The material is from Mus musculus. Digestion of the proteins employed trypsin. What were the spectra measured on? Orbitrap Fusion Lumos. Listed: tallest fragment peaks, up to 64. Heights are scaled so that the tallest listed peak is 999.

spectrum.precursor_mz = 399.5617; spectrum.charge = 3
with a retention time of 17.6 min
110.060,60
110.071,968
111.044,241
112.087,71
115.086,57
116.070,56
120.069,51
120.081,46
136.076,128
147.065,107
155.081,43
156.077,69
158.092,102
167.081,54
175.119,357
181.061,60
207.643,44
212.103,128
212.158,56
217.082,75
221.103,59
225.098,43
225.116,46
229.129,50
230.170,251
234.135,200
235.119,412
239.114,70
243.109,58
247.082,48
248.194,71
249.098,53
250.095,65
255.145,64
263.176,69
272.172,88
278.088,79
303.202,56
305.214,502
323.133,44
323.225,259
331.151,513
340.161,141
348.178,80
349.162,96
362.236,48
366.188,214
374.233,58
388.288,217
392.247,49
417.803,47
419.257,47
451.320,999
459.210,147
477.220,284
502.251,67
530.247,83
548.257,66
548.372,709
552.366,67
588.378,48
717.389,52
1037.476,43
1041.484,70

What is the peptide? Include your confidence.
1. HPNQATPK[TMTpro] (prob. 0.99)

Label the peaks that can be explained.
| m/z | ion |
|---|---|
| 110.071 | imm(H) |
| 212.103 | int(PN) |
| 235.119 | b2 |
| 239.114 | b4++ |
| 243.109 | int(NQ) |
| 305.214 | whole tag |
| 331.151 | b3-H2O |
| 340.161 | int(PNQ) |
| 349.162 | b3 |
| 451.320 | y1 |
| 459.210 | b4-H2O |
| 477.220 | b4 |
| 530.247 | b5-H2O |
| 548.257 | b5 |
| 548.372 | y2 |

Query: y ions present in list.
y1 and y2.